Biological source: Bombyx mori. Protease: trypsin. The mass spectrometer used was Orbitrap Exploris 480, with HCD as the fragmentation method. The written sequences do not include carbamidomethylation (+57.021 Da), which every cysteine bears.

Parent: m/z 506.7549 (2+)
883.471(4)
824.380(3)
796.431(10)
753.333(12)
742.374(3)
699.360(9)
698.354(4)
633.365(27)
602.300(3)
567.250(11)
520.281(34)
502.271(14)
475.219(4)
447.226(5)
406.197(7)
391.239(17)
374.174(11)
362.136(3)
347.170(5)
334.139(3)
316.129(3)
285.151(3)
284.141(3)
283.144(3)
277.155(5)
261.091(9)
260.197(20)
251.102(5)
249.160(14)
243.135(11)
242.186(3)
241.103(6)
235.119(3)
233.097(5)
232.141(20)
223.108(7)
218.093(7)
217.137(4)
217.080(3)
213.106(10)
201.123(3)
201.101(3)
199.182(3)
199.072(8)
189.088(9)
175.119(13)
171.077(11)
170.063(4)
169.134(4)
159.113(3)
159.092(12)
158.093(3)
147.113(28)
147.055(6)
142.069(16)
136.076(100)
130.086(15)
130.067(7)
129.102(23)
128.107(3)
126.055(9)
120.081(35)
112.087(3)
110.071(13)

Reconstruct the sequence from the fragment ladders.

A neutral mass of 1011.495 Da follows from the precursor at m/z 506.7549 with charge 2+.

Start at 19.018 (water plus a proton) and follow the y series from the C-terminus:
y1 147.113: +128.095 = K
y2 260.197: +113.084 = L/I
y3 391.239: +131.042 = M
y4 520.281: +129.042 = E
y5 633.365: +113.084 = L/I
y6 796.431: +163.066 = Y
From the end of the y ladder to the whole peptide (MH+): 216.07 = a gap, perhaps D + T, or E + S

So far the sequence reads [216.07 Da]YLEMLK, with masses in place of the unread parts. L stands for leucine or isoleucine, which have the same mass.

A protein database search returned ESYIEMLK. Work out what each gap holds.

ES accounts for the 216.07 gap (calc. 216.075).
Its calculated mass is 1011.495 Da, and the precursor gives 1011.495.

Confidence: near certain
What each peak is: y1-H2O = 129.10; y1-NH3 = 130.09; immonium Y = 136.08; y1 = 147.11; a2 = 189.09; b2-H2O = 199.07; b2 = 217.08; internal SY-CO = 223.11; internal EM-CO = 233.10; y2-H2O = 242.19; internal IE = 243.14; internal YI-CO = 249.16; internal SY = 251.10; y2 = 260.20; internal EM = 261.09; internal YI = 277.16; b3-H2O = 362.14; internal IEM = 374.17; y3 = 391.24; internal YIE = 406.20; b4-H2O = 475.22; y4-H2O = 502.27; y4 = 520.28; y5 = 633.37; y6 = 796.43